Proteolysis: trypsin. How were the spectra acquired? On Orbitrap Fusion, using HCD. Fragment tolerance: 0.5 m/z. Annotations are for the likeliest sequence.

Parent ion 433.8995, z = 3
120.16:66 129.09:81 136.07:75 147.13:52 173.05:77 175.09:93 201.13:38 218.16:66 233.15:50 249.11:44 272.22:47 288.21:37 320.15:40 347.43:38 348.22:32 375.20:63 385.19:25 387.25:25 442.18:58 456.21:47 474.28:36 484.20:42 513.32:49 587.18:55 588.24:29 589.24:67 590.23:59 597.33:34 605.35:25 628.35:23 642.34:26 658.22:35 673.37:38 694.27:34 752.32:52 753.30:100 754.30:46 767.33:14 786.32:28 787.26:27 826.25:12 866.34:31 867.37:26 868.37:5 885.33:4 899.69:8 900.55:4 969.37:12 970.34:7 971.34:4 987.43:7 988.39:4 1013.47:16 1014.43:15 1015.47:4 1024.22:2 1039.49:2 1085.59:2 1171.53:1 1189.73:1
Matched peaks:
129.09 → a1
175.09 → y1
272.22 → y2
385.19 → y3 or b3
442.18 → y4
456.21 → b4
513.32 → y5
587.18 → b5
642.34 → y6
658.22 → b6
Leading candidate: RDIAMAEAGIPR
Chance of being right: 0.99
Modifications: none | Chemical formula: C54H94N18O17S | Calculated mass: 1298.6765 Da | Mass error: +0.1 ppm | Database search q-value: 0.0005 | Precursor neutral mass: 1298.677 Da | Order not shown by the fragments: R1-A4, G9-I10